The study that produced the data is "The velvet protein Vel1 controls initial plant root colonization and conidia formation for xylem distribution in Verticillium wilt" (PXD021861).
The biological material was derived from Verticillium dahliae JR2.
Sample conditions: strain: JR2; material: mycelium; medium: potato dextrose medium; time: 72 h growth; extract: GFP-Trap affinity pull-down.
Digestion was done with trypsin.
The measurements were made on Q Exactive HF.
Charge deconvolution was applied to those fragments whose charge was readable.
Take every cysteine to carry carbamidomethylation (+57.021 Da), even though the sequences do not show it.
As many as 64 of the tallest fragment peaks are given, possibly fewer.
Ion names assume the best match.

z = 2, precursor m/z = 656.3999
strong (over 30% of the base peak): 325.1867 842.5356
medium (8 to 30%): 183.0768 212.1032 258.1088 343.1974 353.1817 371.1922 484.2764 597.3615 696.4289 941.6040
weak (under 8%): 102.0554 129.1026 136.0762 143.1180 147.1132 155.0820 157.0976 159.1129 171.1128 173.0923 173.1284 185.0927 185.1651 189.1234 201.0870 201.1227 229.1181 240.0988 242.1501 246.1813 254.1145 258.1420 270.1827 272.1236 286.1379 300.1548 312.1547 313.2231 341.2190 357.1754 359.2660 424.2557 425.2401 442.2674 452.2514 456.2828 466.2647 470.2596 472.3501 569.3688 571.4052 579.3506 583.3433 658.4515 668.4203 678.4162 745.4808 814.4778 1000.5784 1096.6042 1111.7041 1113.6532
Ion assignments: 147.1132 [y1], 246.1813 [y2], 359.2660 [y3], 472.3501 [y4], 658.4515 [y6], 745.4808 [y7], 842.5356 [y8], 941.6040 [y9], 1111.7041 [y11], 201.0870 [b2], 258.1088 [b3], 371.1922 [b4], 470.2596 [b5], 129.1026 [y1-H2O], 183.0768 [b2-H2O], 240.0988 [b3-H2O], 353.1817 [b4-H2O], 452.2514 [b5-H2O], 102.0554 [a1], 173.0923 [a2], 343.1974 [a4], 442.2674 [a5], 143.1180 [GL-CO internal], 157.0976 [PS-CO internal], 171.1128 [GL internal], 185.0927 [PS internal], 242.1501 [AGL internal], 254.1145 [PSS-H2O internal], 270.1827 [GLV internal], 272.1236 [PSS internal], 341.2190 [AGLV internal], 484.2764 [PSSVL internal], 597.3615 [PSSVLI internal]
Candidates, best first:
1. EAGLVPSSVLIVK [99%]
Calculated monoisotopic mass: 1310.7810 Da; Mass error: +3.3 ppm; Matched intensity: 73%; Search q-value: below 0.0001; Order not fixed by the main ion series: E1-A2, S8-V9